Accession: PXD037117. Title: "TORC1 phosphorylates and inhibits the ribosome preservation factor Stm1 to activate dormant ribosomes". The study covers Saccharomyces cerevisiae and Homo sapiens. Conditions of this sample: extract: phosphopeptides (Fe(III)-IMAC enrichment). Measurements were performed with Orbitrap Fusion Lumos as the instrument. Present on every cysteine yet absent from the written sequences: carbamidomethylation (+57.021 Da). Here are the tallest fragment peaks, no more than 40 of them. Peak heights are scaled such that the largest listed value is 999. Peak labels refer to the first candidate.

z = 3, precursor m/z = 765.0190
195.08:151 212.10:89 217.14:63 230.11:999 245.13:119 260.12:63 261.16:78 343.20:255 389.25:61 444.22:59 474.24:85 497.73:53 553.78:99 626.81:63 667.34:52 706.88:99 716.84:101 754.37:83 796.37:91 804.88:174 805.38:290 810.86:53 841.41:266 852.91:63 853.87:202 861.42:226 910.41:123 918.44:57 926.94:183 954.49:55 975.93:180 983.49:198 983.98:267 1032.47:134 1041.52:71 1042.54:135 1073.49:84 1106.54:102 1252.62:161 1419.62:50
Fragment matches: 212.10 b2-H2O | 217.14 internal IM-CO | 230.11 b2 | 245.13 internal IM | 261.16 y2 | 343.20 b3 | 389.25 y3 | 474.24 b4 | 626.81 y11²⁺ | 667.34 y5 | 754.37 y6 | 804.88 y15-H3PO4²⁺ | 805.38 y15-H3PO4²⁺ 13C | 841.41 y7 | 853.87 y15²⁺ | 861.42 y16-H3PO4²⁺ | 910.41 y16²⁺ | 926.94 y17-H3PO4²⁺ | 954.49 y8 | 975.93 y17²⁺ | 983.49 y18-H3PO4²⁺ | 983.98 y18-H3PO4²⁺ 13C | 1032.47 y18²⁺ | 1041.52 y9 | 1252.62 y11 | 1419.62 y12
Best match: TQIMISAES(ph)PNSISSYDKNK (confidence 80%); or TQIMIS(ph)AESPNSISSYDKNK (confidence 20%)
The site of the modification is ambiguous.
Precursor neutral mass: 2292.035 Da